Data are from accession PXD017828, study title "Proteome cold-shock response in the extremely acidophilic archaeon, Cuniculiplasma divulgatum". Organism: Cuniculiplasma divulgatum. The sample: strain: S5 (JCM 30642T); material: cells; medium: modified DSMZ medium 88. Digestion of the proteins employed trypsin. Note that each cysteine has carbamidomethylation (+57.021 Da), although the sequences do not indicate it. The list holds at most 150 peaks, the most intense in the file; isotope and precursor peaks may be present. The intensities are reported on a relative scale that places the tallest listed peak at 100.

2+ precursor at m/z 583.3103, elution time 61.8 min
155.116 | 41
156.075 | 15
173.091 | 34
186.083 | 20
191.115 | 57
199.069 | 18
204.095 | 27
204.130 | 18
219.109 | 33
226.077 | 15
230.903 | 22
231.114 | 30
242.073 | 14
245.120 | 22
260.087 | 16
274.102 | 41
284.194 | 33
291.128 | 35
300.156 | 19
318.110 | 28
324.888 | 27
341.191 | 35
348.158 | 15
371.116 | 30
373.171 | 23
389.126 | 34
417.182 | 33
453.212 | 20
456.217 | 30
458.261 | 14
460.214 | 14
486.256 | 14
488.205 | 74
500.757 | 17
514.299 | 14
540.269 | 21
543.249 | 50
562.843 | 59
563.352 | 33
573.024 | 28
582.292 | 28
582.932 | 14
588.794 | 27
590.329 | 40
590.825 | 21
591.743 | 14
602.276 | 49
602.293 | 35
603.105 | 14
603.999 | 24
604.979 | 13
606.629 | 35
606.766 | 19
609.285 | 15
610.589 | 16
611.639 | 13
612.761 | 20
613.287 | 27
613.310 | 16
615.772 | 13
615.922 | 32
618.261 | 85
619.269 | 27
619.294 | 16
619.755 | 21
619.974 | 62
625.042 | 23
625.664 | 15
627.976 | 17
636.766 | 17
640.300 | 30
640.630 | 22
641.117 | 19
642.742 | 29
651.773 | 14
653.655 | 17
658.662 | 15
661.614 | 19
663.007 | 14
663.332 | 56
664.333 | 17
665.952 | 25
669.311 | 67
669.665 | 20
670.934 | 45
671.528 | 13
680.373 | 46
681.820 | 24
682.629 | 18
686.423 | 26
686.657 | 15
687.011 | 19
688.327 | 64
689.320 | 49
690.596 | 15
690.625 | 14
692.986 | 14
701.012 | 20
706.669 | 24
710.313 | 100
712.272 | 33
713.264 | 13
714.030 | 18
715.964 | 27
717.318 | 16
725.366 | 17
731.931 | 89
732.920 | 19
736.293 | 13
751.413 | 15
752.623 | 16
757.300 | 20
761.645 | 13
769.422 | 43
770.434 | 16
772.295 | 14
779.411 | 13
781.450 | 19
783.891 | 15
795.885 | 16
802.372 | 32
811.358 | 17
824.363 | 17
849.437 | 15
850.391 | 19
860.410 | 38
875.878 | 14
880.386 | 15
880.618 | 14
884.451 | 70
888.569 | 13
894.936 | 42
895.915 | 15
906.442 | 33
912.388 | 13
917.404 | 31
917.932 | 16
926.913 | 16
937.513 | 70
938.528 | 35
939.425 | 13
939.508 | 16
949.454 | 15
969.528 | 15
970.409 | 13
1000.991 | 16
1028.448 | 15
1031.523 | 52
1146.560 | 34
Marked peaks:
- 680.373: y6
- 937.513: y9
- 373.171: b4
- 486.256: b5
- 245.120: y2-NH3
- 458.261: a5
Rank 1: DISGILFTGSR (fairly confident)
Chemical formula: C51H84N14O17; Calculated mass: 1164.6139 Da; Precursor error: -6.7 ppm; Share of listed intensity explained: 5%; Backbone bonds with an ion: 3 of 10; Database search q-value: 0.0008; Precursor neutral mass: 1164.606 Da